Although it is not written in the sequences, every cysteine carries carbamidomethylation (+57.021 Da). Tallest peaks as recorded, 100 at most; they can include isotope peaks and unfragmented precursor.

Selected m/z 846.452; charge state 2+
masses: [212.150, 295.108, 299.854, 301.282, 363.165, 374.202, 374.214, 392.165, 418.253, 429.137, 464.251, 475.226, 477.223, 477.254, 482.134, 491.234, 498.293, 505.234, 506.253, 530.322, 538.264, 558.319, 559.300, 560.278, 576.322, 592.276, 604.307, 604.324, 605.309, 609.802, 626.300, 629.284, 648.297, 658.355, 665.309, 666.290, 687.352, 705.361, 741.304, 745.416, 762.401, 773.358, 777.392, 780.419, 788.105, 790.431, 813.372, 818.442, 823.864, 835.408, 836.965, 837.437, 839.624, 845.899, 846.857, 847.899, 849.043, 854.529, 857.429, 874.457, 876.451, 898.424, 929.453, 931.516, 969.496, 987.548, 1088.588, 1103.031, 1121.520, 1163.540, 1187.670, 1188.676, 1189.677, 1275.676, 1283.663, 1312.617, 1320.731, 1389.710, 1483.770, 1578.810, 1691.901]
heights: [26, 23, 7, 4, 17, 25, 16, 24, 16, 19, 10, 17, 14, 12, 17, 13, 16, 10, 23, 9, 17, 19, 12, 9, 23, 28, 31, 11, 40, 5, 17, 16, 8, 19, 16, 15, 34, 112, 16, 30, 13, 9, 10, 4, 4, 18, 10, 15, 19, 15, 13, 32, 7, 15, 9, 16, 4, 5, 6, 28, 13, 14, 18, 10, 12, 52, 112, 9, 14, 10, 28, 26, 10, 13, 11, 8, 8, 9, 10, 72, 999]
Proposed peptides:
1. LPYMVTLETNLNGVK	firm, 99%
Mods: none; Protein: Endonuclease/exonuclease/phosphatase (Fjoh_0074, A5FNW0); Protein's organism: Flavobacterium johnsoniae; Order taken from the database: P2-Y3, T9-N10, L11-N12, G13-K15
Peak assignments: 530.322 [y5] | 745.416 [y7 +TN] | 874.457 [y8 +E] | 987.548 [y9 +L] | 1088.588 [y10 +T] | 1187.670 [y11 +V] | 1578.810 [y14 +PYM] | 374.202 [b3 +LPY] | 604.307 [b5 +MV] | 705.361 [b6 +T] | 818.442 [b7 +L] | 1389.710 [b12] | 857.429 [y8-NH3] | 687.352 [b6-H2O] | 576.322 [a5] | 837.437 [precursor-H2O++] | 1691.901 [precursor] | 592.276 [internal PYMVT] | 1188.676 [y11 isotope] | 1189.677 [y11 2nd isotope]

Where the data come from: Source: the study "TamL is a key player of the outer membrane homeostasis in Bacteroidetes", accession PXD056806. The sample is from Flavobacterium johnsoniae. Sample conditions: medium: CYE medium. Digestion of the proteins employed trypsin. MS/MS acquired on timsTOF Pro.